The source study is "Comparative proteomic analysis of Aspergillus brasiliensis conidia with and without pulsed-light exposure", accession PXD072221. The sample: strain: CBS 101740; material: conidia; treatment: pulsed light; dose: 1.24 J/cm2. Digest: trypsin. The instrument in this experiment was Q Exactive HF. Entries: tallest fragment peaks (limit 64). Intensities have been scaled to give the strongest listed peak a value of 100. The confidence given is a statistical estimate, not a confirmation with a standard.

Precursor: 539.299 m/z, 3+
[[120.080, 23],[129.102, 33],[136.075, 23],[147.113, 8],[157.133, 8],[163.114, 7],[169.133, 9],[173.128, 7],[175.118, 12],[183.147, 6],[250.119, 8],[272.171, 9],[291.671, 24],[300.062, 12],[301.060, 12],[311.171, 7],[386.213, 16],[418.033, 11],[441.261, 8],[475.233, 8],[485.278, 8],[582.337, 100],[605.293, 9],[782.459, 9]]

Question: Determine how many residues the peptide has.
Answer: It has 14 residues.

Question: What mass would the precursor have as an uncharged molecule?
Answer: 1614.875 Da, from (m/z − 1.00728) × 3.

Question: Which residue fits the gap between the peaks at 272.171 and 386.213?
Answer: gap=114.042; residue=asparagine (N); residue mass=114.043

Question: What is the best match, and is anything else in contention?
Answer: NYKIESVSIPVNPR
P(correct): 0.99

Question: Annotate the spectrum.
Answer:
136.075 → immonium Y
175.118 → y1
250.119 → a2
272.171 → y2
291.671 → y5++
311.171 → int(PVN)
386.213 → y3
441.261 → y8++
485.278 → y4
582.337 → y5
782.459 → y7